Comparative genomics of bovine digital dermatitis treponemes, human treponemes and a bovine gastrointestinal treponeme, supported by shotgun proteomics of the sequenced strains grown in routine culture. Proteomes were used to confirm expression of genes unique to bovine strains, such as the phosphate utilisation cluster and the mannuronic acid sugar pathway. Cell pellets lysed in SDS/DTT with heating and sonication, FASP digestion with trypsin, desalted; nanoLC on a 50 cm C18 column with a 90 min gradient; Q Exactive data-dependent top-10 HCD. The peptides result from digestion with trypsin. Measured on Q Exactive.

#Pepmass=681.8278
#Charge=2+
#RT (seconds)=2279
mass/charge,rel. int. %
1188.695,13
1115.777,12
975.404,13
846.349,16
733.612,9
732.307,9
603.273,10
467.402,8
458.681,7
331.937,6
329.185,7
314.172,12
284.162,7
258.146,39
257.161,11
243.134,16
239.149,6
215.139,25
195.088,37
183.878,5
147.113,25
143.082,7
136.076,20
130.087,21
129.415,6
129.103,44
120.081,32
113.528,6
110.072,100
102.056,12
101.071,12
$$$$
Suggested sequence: HGNFFENEIQK
Confidence: secure
Could also be: none found
Modifications: none | Monoisotopic mass: 1361.6364 Da | Mass error: +3.4 ppm | Share of listed intensity explained: 76% | Protein: Dicarboxylate transporter periplasmic dicarboxylate-binding protein (TPE_0280, S6A2L2) | Protein positions: 129-139
Assignments: 101.071 = Q immonium | 102.056 = E immonium | 110.072 = H immonium | 120.081 = F immonium | 129.103 = y1-H2O | 130.087 = y1-NH3 | 147.113 = y1 | 195.088 = b2 | 215.139 = internal-EI-CO | 243.134 = internal-EI | 257.161 = y2-H2O | 258.146 = y2-NH3 | 603.273 = b5 | 732.307 = b6 | 846.349 = b7 | 975.404 = b8